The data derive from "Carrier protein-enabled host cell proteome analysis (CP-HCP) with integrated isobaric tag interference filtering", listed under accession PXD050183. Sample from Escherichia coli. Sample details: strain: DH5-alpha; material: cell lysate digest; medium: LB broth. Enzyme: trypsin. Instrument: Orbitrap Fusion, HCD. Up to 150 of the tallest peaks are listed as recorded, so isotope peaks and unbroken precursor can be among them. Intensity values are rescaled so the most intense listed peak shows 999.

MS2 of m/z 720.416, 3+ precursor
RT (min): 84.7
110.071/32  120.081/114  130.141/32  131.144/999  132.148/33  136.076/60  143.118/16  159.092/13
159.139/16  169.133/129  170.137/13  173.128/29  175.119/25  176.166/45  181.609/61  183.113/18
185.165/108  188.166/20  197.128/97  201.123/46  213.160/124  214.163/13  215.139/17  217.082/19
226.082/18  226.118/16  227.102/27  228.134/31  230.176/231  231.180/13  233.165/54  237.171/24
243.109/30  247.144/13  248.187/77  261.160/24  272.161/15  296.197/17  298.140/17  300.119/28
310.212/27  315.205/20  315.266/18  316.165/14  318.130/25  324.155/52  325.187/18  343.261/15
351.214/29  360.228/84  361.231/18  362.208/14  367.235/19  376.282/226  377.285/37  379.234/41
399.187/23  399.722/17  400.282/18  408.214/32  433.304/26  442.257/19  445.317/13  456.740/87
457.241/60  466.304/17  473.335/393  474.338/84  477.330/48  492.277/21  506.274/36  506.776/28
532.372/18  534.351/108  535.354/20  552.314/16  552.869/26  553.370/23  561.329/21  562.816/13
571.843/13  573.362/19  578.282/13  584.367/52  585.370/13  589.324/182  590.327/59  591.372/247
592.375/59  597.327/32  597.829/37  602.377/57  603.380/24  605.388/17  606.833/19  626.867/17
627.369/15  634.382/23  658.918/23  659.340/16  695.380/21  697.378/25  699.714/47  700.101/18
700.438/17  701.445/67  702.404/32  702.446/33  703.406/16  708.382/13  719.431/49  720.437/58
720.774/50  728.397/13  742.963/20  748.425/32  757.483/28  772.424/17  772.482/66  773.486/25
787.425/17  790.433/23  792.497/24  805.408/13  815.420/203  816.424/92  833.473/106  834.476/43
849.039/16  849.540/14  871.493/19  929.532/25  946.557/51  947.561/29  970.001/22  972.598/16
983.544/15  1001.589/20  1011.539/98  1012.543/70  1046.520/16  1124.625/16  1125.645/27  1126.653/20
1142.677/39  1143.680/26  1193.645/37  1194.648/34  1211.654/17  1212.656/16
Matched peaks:
  376.282 y1 +K[+229.1629]
  477.330 y2 +T
  534.351 y3 +G
  591.372 y4 +G
  833.473 y6 +NQ
  946.557 y7 +I
  1142.677 y9 +PV
  571.843 y9 2+
  213.160 b2 +LV
  360.228 b3 +F
  790.433 b7
  573.362 y4-H2O
  702.404 y5-NH3
  351.214 y5-H2O 2+
  929.532 y7-NH3
  1125.645 y9-NH3
  626.867 y10-H2O 2+
  772.424 b7-H2O
  871.493 b8-H2O
  185.165 a2
  243.109 int QGG
  300.119 int TDT-H2O
  310.212 int PVI
  318.130 int TDT
  325.187 int VQP
  362.208 int FIT
  552.314 int PVINQ
  120.081 Imm-F
  130.141 tag reporter
  131.144 tag reporter
  132.148 tag reporter isotope
  214.163 b2 isotope
  361.231 b3 isotope
  377.285 y1 isotope
  535.354 y3 isotope
  592.375 y4 isotope
  627.369 y10-H2O 2+ isotope
  703.406 y5-NH3 isotope
  834.476 y6 isotope
  947.561 y7 isotope
  1126.653 y9-NH3 isotope
  1143.680 y9 isotope
ID: LVFITDTVQPVINQGGTK[+229.1629] (very strong)
Molecular formula: C95[13C]4H164N23[15N]O29
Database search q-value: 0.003
Protein: Uncharacterized lipoprotein YbaY (ybaY, P77717)
Position in protein: 128-145
Taxon: Escherichia coli
Observed mass: 2158.226 Da
Stretches of unproven order: L1-V2, I4-T7, V8-Q9, P10-V11, N13-Q14